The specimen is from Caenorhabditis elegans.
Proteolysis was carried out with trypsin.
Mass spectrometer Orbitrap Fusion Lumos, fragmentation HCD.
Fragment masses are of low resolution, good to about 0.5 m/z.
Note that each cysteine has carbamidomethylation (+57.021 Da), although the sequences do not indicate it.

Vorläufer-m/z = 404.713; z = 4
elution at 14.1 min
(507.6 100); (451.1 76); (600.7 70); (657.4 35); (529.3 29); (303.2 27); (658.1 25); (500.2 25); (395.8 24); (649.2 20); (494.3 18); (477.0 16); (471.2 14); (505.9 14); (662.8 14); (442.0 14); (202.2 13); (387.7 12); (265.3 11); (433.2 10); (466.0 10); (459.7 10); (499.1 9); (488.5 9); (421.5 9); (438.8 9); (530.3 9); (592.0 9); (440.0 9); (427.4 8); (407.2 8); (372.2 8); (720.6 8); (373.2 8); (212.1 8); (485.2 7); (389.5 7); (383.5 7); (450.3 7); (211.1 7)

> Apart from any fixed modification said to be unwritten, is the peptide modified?
Modifications to report: none.

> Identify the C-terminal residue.
R, arginine.

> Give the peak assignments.
265.3 -> y4++; 303.2 -> y2 or b3; 395.8 -> b10+++; 407.2 -> y6++; 438.8 -> y10+++ or b11+++; 451.1 -> y7++; 505.9 -> y12+++; 507.6 -> y8++; 529.3 -> y4; 530.3 -> y4 isotope; 600.7 -> y9++

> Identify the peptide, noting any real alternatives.
TSNNWLSRKPEQR
Confidence in the match: 99%